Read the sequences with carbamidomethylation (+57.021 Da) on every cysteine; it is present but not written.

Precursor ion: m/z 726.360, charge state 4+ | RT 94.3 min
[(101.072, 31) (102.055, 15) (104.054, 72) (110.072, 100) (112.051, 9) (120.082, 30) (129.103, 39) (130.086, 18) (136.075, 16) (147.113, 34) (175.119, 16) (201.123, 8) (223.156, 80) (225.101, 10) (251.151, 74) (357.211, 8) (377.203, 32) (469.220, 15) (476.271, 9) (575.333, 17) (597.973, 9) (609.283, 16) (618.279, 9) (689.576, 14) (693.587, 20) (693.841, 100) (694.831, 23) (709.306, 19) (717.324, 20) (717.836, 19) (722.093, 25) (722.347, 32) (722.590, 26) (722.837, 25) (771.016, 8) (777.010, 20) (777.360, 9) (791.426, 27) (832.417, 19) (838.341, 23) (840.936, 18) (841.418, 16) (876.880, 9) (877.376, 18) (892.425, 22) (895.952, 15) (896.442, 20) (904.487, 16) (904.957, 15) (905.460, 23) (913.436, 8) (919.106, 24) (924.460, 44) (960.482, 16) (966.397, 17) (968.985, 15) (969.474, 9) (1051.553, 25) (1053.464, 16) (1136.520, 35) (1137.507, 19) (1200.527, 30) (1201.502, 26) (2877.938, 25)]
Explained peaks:
m/z 101.072: Q immonium
m/z 102.055: E immonium
m/z 104.054: M immonium
m/z 110.072: H immonium
m/z 120.082: F immonium
m/z 129.103: y1-H2O
m/z 130.086: y1-NH3
m/z 147.113: y1
m/z 201.123: int. IS
m/z 377.203: y3
m/z 476.271: y4
m/z 575.333: y5
m/z 693.587: y24++++
m/z 709.306: b7
m/z 722.093: p-NH3++++
m/z 722.347: p-NH3++++ isotope
m/z 791.426: y7
m/z 832.417: y14-NH3++
m/z 838.341: b8
m/z 840.936: y14++
m/z 876.880: b15++
m/z 877.376: b15++ isotope
m/z 895.952: y15-H2O++
m/z 896.442: y15-NH3++
m/z 904.487: y8
m/z 904.957: y15++
m/z 905.460: y15++ isotope
m/z 924.460: y24+++
m/z 960.482: y16-NH3++
m/z 966.397: b9
m/z 968.985: y16++
m/z 1051.553: y9
What it could be:
- MPSHQGAEQQQQQHHVFISQ(+0.98)VVTEK, 90%
PTMs: deamidation on Q20; Formula: C124H192N38O41S; Protein: Protein transport protein Sec31A (SEC31A, O94979); Residues whose order the peaks leave open: P2-A7, Q12-H15, S19-Q20, T23-E24

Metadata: The biological material was derived from Homo sapiens. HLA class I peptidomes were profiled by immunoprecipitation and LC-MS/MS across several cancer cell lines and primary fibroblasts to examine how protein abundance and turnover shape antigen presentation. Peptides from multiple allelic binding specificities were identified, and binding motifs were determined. Sample details: material: cells; extract: HLA class I bound peptides (immunoprecipitation); fraction: SCX fraction 3. Peptides were fragmented with HCD.